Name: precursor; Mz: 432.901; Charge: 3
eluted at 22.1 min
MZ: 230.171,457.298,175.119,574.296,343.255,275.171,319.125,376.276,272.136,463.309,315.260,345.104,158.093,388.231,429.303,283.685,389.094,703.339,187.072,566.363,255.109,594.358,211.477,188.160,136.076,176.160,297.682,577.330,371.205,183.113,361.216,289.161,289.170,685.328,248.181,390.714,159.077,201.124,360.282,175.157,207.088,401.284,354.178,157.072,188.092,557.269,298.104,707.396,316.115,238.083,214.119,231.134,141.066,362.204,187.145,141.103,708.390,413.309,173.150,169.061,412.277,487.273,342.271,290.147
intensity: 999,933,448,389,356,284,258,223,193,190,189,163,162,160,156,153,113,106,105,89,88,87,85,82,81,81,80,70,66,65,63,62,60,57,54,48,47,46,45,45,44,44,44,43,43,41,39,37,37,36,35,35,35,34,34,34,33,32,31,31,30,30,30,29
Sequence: [+229.1629]-INHEGEVNR
Posterior probability: 99%
Modified residues: a TMT 6/10/11-plex tag on the N-terminus; Bonds covered: 8 of 8; Order not fixed by the main ion series: none
Peak labels:
m/z 158.093: y1-NH3
m/z 159.077: internal EG-CO
m/z 169.061: internal EG-H2O
m/z 175.119: y1
m/z 187.072: internal EG
m/z 214.119: internal VN
m/z 230.171: intact tag
m/z 272.136: y2-NH3
m/z 289.161: y2
m/z 289.170: b3-NH3 2+
m/z 297.682: b3 2+
m/z 298.104: internal EGE-H2O
m/z 315.260: a1
m/z 316.115: internal EGE
m/z 343.255: b1
m/z 362.204: b4 2+
m/z 371.205: y3-NH3
m/z 388.231: y3
m/z 390.714: b5 2+
m/z 429.303: a2
m/z 457.298: b2
m/z 557.269: y5-NH3
m/z 566.363: a3
m/z 574.296: y5
m/z 577.330: b3-NH3
m/z 594.358: b3
m/z 685.328: y6-H2O
m/z 703.339: y6

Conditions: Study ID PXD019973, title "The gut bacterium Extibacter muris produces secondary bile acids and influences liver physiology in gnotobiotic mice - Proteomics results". Species of origin: Mus musculus. Proteins were subjected to digestion with trypsin. Acquisition instrument: Q Exactive HF.